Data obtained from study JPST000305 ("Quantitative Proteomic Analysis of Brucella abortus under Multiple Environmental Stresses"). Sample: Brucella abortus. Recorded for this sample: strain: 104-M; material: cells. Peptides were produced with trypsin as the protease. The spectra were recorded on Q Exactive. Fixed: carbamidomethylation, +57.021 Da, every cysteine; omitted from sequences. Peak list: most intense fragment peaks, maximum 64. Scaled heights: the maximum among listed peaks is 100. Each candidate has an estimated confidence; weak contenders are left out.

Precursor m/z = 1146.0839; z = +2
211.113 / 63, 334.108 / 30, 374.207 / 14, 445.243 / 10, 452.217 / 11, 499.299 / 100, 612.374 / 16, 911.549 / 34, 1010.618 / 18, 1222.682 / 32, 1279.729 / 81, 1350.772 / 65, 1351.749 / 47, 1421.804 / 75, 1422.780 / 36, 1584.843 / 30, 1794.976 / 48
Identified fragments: y4+ 499.299 | y5+ 612.374 | y7+ 911.549 | y8+ 1010.618 | y10+ 1222.682 | y11+ 1279.729 | y12+ 1350.772 | y13+ 1421.804 | y14+ 1584.843 | y16+ 1794.976 | b3+ 334.108 | internal YPL 374.207 | internal PLYA 445.243
Possible sequences: {"SDMYPLYAAGPDVWLLPVQR": 0.99}
Formula: C107H159N25O29S; Theoretical neutral mass: 2290.1456 Da; Mass error: +3.3 ppm; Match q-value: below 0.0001; From protein: D-aminopeptidase (dap, Q579G4); Location: 459-478; Residues whose order the peaks leave open: S1-M3, P5-L6, P11-D12, W14-L15, P17-R20